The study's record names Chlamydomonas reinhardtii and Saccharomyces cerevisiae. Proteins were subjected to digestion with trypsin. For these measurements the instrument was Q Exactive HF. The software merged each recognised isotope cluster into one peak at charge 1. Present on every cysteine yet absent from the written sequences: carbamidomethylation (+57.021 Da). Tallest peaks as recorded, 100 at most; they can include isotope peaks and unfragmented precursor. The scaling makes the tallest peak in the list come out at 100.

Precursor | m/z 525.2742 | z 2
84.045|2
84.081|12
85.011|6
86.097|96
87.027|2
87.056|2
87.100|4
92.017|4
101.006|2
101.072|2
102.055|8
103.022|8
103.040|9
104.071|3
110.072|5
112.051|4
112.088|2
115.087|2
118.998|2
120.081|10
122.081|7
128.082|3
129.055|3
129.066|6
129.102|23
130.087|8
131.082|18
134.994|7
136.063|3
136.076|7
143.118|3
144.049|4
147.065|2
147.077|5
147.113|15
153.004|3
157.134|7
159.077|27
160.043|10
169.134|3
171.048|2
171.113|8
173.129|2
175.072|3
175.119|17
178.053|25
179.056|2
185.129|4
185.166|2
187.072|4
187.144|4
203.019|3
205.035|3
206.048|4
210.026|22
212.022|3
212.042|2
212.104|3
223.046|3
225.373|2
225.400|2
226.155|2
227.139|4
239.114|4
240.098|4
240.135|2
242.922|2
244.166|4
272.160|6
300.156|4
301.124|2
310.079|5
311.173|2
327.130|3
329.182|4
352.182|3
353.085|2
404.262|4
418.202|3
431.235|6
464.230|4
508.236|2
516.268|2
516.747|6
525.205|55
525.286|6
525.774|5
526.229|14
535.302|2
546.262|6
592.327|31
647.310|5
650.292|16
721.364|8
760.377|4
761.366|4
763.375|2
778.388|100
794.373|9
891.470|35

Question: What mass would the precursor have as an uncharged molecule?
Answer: 1048.534 Da, obtained as 2 × (m/z − 1.00728).

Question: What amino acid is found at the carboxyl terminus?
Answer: Lysine (K).

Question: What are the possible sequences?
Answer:
* SAIGEGMTRK - 99%

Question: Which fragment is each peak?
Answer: 778.388 is y7 | 86.097 is immonium L/I | 891.470 is y8 | 592.327 is y5 | 159.077 is b2 | 129.102 is y1-H2O | 131.082 is a2 | 147.113 is y1 | 84.081 is immonium K-NH3 | 130.087 is y1-NH3 | 102.055 is immonium E | 171.113 is int(IG) | 721.364 is y6 | 157.134 is int(AI-CO) | 272.160 is b3 | 187.072 is int(GE) | 760.377 is y7-H2O | 185.129 is int(AI) | 404.262 is y3 | 244.166 is a3 | 87.100 is immonium L/I 13C | 761.366 is y7-NH3 | 300.156 is int(IGE) | 329.182 is b4 | 352.182 is y6-H2O^2 | 143.118 is int(IG-CO) | 535.302 is y4 | 84.045 is immonium E-H2O | 112.088 is immonium R-NH3 | 516.268 is precursor-H2O^2 | 311.173 is b4-H2O

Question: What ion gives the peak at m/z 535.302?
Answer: m/z 535.302: y4, the last 4 residues (MTRK), charge 1+.

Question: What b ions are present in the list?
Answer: b2, b3 and b4.

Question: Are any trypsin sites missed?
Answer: Yes, 1; the enzyme did not cut after R9.

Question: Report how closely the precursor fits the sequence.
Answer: The error is +0.3 ppm, given a calculated m/z of 525.2740.